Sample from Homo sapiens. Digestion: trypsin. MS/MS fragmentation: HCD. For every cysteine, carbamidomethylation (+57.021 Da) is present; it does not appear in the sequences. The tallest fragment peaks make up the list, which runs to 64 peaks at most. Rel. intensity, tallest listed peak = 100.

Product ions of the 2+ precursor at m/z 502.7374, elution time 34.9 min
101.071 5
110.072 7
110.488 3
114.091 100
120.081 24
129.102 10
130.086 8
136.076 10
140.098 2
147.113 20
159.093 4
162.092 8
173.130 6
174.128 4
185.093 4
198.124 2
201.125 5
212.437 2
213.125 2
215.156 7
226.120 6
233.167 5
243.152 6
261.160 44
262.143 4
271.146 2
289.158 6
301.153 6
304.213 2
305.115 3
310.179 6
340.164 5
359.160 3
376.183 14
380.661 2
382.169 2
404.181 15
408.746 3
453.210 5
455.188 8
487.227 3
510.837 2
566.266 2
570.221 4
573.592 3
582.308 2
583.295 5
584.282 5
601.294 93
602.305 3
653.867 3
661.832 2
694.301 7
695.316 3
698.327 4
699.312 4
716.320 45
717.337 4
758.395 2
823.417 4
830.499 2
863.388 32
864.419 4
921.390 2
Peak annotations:
147.113  y1+ +K
262.143  y2+ +D
376.183  y3+ +N
601.294  y5+ +PQ
301.153  y5++
716.320  y6+ +D
863.388  y7+ +F
289.158  b2+ +(ac)-VF
404.181  b3+ +D
129.102  y1-H2O+
130.086  y1-NH3+
359.160  y3-NH3+
271.146  b2-H2O+
114.091  a1+
261.160  a2+
198.124  internal PQ-CO
226.120  internal PQ
340.164  internal PQN
455.188  internal DPQN
101.071  Q immonium
120.081  F immonium
First choice: (ac)-VFDPQNDK
Assignment confidence: 99%
Next best: none in contention
Calculated monoisotopic mass: 1003.4611 Da | Bonds covered: 6 of 7 | Taxon: Homo sapiens